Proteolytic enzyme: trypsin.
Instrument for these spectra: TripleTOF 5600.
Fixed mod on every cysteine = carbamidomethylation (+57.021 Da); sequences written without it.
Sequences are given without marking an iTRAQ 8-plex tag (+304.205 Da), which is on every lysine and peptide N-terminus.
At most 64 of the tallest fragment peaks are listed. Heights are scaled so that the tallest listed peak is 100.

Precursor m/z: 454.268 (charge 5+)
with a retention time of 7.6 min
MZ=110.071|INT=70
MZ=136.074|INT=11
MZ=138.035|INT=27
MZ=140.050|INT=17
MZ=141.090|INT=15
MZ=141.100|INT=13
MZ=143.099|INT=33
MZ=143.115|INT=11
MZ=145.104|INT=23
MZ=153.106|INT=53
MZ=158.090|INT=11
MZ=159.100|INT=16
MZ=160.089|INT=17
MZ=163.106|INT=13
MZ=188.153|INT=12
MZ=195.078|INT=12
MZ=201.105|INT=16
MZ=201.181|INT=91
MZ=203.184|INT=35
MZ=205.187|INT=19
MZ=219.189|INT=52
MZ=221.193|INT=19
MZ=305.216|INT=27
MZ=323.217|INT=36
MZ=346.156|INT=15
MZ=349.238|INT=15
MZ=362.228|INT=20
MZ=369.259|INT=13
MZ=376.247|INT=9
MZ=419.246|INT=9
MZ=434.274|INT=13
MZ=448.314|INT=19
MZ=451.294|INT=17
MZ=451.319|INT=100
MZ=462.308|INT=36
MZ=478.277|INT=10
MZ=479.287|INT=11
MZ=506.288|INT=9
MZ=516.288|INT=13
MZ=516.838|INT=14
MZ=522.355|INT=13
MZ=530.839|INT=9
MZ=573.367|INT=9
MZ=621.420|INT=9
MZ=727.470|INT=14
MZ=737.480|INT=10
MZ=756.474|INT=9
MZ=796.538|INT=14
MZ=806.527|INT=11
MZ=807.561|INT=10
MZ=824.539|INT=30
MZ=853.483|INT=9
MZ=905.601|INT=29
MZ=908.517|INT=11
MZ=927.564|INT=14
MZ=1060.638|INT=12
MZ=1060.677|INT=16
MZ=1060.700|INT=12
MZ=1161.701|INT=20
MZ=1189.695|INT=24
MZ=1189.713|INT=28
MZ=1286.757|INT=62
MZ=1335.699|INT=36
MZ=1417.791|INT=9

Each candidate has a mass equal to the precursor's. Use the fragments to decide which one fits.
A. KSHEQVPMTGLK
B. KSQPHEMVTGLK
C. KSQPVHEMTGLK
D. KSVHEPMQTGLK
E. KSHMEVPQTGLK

Candidate D: KSVHEPMQTGLK.

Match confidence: high
Peak assignments:
  451.319 y1
  621.420 y3
  369.259 b1^2
  824.539 b2
  462.308 b3^2
  1060.677 b4
  530.839 b4^2
  1189.713 b5
  1286.757 b6
  1417.791 b7
  806.527 b2-H2O
  905.601 b3-H2O
  796.538 a2
  110.071 H immonium